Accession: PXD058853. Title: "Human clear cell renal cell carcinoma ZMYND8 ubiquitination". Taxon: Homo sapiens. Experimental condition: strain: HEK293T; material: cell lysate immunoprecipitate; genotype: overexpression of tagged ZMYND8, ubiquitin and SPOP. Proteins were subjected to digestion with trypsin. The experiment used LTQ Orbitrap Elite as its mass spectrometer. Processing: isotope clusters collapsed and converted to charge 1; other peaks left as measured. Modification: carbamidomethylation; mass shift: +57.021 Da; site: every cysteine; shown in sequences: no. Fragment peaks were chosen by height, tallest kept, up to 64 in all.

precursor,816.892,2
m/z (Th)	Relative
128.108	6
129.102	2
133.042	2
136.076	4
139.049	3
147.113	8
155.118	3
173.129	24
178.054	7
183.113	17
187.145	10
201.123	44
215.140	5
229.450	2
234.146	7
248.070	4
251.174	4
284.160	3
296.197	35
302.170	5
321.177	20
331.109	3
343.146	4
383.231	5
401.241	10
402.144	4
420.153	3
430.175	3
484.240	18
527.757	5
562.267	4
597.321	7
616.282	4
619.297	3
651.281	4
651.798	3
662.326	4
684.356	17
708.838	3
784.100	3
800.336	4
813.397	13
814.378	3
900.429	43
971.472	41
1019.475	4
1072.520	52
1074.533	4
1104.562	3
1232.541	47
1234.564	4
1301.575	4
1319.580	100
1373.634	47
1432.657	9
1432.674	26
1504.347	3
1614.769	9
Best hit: VTISCTASESLYSSK - confident
Chemical formula: C68H113N17O27S
Matched intensity: 78%
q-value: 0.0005
Neutral mass: 1631.769 Da
Matched peaks:
147.113	y1+
234.146	y2+
321.177	y3+
484.240	y4+
597.321	y5+
684.356	y6+
813.397	y7+
900.429	y8+
971.472	y9+
1072.520	y10+
1232.541	y11+
1319.580	y12+
1432.657	y13+
201.123	b2+
401.241	b4+
662.326	b6+
129.102	y1-H2O+
527.757	y10-H2O++
1301.575	y12-H2O+
651.281	y12-H2O++
183.113	b2-H2O+
296.197	b3-H2O+
383.231	b4-H2O+
173.129	a2+
187.145	internal TI-CO
215.140	internal TI
248.070	internal SC
284.160	internal TIS-H2O
302.170	internal TIS
420.153	internal SCTA
133.042	imm(C(cam))
136.076	imm(Y)